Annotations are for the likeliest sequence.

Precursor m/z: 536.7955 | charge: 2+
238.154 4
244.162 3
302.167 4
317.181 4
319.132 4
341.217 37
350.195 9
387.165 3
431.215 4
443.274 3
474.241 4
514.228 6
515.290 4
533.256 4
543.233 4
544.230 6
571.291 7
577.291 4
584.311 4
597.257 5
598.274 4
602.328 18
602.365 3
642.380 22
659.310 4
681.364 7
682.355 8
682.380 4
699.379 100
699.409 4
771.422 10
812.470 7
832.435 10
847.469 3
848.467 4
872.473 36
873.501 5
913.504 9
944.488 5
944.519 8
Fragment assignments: [(244.162, "y2 +PK"), (341.217, "y3 +P"), (642.380, "y6 +SIT"), (771.422, "y7 +E"), (872.473, "y8 +T"), (302.167, "b3 +TVT"), (431.215, "b4 +E")]
Proposed sequence: TVTESITPPK [99%]
Modifications: none | Elemental formula: C47H81N11O17 | Monoisotopic mass: 1071.5812 Da | Error: -4.4 ppm | Explained intensity: 29% | Backbone bonds with an ion: 5 of 9 | Organism: Schizosaccharomyces pombe | Precursor neutral mass: 1071.576 Da | Residues the ladder does not order: T1-V2, S5-T7, P9-K10

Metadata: The sample material stems from Schizosaccharomyces pombe 927. Sample details: material: mitochondria; extract: anti-cMyc immunoprecipitate. The proteins were cleaved with trypsin. The spectra were recorded on timsTOF Pro.